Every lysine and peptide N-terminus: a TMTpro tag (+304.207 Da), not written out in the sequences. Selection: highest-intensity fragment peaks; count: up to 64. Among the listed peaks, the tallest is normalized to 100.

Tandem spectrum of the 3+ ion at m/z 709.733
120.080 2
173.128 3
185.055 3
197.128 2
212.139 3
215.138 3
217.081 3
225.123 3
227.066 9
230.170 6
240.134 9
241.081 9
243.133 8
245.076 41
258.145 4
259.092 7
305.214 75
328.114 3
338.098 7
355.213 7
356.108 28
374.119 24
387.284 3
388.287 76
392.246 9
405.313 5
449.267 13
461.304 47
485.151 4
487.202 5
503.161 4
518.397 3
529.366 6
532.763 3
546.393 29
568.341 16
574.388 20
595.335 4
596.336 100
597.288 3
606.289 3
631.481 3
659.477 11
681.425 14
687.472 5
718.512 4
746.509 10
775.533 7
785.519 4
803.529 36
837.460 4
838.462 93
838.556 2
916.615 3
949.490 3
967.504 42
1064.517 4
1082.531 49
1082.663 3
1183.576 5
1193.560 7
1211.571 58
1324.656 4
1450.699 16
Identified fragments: none
Top candidate: none found
Observed mass: 2126.177 Da

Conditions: The sample analysed here came from Mus musculus. Recorded for this sample: strain: C57BL/6J; genotype: wild type; mixed in run: ages 6, 15, 24 and 30 months. The peptides result from digestion with trypsin. MS/MS acquired on Orbitrap Fusion Lumos.